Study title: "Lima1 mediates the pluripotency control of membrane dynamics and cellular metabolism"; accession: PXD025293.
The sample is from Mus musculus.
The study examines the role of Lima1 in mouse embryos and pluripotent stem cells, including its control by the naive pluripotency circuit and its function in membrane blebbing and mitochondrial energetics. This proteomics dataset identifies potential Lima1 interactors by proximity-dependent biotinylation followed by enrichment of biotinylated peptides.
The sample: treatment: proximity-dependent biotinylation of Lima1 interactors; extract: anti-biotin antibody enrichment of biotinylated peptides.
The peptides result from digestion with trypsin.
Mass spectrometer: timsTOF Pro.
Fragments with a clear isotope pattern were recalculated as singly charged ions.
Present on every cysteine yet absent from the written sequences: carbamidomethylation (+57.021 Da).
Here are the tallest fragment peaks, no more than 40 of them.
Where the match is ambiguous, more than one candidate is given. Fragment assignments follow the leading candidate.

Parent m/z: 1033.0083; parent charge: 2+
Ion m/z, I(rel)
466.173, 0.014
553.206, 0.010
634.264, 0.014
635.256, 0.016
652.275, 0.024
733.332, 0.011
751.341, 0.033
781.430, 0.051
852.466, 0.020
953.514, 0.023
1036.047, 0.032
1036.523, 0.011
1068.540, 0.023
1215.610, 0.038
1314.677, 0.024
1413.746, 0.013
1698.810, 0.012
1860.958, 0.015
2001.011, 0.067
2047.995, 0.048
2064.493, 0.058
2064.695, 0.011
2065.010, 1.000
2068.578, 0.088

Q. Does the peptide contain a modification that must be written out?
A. Yes, as follows: oxidation on M2.

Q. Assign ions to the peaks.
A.
- y7, 781.430
- y8, 852.466
- y9, 953.514
- y10, 1068.540
- y11, 1215.610
- y12, 1314.677
- y13, 1413.746
- y17, 1860.958
- b4, 466.173
- b5, 553.206
- b6, 652.275
- b7, 751.341
- b6-18, 634.264
- b7-18, 733.332
- p, 2065.010

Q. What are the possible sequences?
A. GM[Oxidation]NFSVVVFDTAPTGHTLR
Reliability: very strong

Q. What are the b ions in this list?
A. b4, b5, b6 and b7.

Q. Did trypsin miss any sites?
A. No site was missed.

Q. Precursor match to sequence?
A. The calculated m/z comes out at 1033.0122, for an error of -3.8 ppm.